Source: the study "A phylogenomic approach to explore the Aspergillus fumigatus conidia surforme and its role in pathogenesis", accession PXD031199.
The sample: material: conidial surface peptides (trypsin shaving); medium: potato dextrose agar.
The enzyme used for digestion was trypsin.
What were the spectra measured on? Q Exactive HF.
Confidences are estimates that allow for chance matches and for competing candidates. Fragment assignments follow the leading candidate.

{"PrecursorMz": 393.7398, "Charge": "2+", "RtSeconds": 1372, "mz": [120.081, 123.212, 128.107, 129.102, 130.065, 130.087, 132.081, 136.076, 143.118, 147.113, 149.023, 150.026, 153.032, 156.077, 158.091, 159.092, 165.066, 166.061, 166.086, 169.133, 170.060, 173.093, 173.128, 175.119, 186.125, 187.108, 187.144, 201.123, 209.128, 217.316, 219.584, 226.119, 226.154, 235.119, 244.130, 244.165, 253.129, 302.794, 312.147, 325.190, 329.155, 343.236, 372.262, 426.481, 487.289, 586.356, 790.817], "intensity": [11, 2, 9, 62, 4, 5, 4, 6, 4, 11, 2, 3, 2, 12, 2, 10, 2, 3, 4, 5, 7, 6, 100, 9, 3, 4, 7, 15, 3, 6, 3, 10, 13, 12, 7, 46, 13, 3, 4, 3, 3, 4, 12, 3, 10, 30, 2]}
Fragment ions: y1 +K (147.11) | y2 +P (244.17) | y3 +K (372.26) | y4 +D (487.29) | y5 +V (586.36) | b2 +SI (201.12) | y1-18 (129.10) | y1-17 (130.09) | y2-18 (226.15) | a2 (173.13) | int. DK (244.13)
Interpretation: SIVDKPK 0.98
Monoisotopic mass: 785.4647 Da
Precursor error: +0.4 ppm
Explained intensity: 62%
Cleavage: one end was not made by the enzyme
Order not fixed by the main ion series: S1-I2